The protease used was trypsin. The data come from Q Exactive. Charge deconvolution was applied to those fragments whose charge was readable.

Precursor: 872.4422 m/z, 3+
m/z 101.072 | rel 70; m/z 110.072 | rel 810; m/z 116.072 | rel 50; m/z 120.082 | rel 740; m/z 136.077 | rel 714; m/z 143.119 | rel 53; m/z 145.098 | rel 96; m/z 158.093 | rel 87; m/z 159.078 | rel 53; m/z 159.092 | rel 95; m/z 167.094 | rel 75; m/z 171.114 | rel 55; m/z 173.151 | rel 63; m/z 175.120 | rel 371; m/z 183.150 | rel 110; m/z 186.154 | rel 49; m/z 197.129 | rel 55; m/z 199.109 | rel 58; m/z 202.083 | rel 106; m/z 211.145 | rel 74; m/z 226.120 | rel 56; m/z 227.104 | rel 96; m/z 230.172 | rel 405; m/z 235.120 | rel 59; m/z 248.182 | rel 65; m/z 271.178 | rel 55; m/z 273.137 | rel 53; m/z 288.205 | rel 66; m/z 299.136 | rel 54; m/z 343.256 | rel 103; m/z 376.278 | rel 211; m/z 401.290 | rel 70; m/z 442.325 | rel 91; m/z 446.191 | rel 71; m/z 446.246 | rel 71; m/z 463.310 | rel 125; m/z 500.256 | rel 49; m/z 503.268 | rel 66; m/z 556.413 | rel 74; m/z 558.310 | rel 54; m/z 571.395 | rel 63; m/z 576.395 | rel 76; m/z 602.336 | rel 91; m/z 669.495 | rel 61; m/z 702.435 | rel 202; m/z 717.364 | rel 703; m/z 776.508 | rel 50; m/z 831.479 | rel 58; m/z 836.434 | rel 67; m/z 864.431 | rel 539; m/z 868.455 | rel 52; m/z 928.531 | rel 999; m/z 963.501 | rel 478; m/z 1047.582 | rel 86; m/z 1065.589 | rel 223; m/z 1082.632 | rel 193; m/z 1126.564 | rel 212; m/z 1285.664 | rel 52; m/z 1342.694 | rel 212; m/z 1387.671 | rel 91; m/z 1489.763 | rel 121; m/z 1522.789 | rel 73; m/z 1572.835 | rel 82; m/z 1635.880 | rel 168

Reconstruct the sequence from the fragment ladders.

Charge 3+ and m/z 872.4422 put the neutral mass of the precursor at 2614.305 Da.

y ladder (C-terminus first), start = water + proton (19.018):
y1 175.120: +156.102 = R
y2 288.205: +113.085 = L/I
y3 401.290: +113.085 = L/I
y5 571.395: +170.105 = possibly A + V, or G + L/I (order not shown)
y6 702.435: +131.040 = M
y7 831.479: +129.044 = E
y8 928.531: +97.052 = P
y9 1065.589: +137.058 = H
y11 1285.664: +220.075 = possibly G + Y (order not shown)
y12 1342.694: +57.030 = G
y13 1489.763: +147.069 = F
Delta (MH+ - last y): 1125.55 = an unassigned stretch

In the b series, reading runs from the N-terminus and begins at a proton (1.007):
b2 446.246: +445.239 = possibly D + T, or E + S, after taking off the terminal +229.16 (order not shown)
b3 503.268: +57.022 = G
b4 602.336: +99.068 = V
b5 717.364: +115.028 = D
b6 864.431: +147.067 = F
b7 963.501: +99.070 = V
b8 1126.564: +163.063 = Y
b? 1387.671: +261.107 = possibly F + N (order not shown)

Between the cleavages of b 1387.671 and y 1285.664, by the precursor mass: 57.02 = G
Between the cleavages of b 1387.671 and y 1065.589, by the precursor mass: 163.06 = Y

Reading, N- to C-terminus: [445.239 Da]GVDFVYFGGYHPEM[170.105 Da]LLR (unresolved stretches are given as masses). Leu and Ile weigh the same, so both are written L.

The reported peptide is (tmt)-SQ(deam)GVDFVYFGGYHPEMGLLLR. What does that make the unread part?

The gap of 445.239 is (tmt)-SQ(deam), calculated 445.238.
The gap of 170.105 is GL, calculated 170.106.
The whole peptide comes to 2614.309 Da, against 2614.305 measured.

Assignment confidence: near certain, 98%
Assignments: y1 at 175.120, y2 at 288.205, y3 at 401.290, y5 at 571.395, y6 at 702.435, y7 at 831.479, y8 at 928.531, y9 at 1065.589, y11 at 1285.664, y12 at 1342.694, y13 at 1489.763, b2 at 446.246, b3 at 503.268, b4 at 602.336, b5 at 717.364, b6 at 864.431, b7 at 963.501, b8 at 1126.564, b11 at 1387.671, y1-NH3 at 158.093, y2-NH3 at 271.178, y9-H2O at 1047.582, a6 at 836.434, internal-GL-CO at 143.119, internal-GL at 171.114, internal-PE-CO at 199.109, internal-PE at 227.104, internal-HP at 235.120, H immonium at 110.072, F immonium at 120.082, Y immonium at 136.077, cleaved tag at 230.172